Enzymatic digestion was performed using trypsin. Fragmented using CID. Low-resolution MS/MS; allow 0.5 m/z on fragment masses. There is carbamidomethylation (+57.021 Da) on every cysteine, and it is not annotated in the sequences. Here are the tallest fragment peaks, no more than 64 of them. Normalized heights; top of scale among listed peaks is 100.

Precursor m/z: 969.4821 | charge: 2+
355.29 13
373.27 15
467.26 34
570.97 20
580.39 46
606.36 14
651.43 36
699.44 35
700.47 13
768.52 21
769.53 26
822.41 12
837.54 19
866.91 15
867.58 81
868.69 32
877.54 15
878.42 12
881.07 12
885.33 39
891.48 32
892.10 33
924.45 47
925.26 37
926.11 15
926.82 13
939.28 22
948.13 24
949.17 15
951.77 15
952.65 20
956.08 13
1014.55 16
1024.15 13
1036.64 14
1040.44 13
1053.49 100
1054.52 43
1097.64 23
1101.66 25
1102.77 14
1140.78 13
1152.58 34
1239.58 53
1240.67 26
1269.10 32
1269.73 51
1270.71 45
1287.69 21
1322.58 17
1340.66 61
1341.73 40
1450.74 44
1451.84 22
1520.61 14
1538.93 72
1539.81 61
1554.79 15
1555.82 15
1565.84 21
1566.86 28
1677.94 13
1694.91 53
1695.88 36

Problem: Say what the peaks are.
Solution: y8 (1053.49), b9-18 (867.58), y11 (1340.66), b15 (1694.91), y10 (1239.58), b12-18 (1269.73), y7 (924.45), b6-18 (580.39), b12-18 isotope (1270.71), b13 (1450.74), y8 isotope (1054.52), y11 isotope (1341.73), b15 isotope (1695.88), y5 (651.43), b7 (699.44), y9 (1152.58), b5-18 (467.26), y16^2+ (891.48), b9-18 isotope (868.69), y10 isotope (1240.67), b11 (1101.66), b13 isotope (1451.84), b14 (1565.84), b8-18 (768.52), b12 (1287.69), y6 (837.54), y11-18 (1322.58), b10 (1014.55), y3 (373.27), y13 (1554.79), y13 isotope (1555.82), b11 isotope (1102.77), y3-18 (355.29), b7 isotope (700.47)

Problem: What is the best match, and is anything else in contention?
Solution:
1. (carb)-LGGLTITSVESWYDEPK: 0.85

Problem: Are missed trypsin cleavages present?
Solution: No, none.

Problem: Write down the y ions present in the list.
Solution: y3, y5, y6, y7, y8, y9, y10, y11, y13 and y16.

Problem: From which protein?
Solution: Coproporphyrin III ferrochelatase (cpfC, P32396), residues 136 to 152.

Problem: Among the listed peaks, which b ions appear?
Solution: b7, b10, b11, b12, b13, b14 and b15.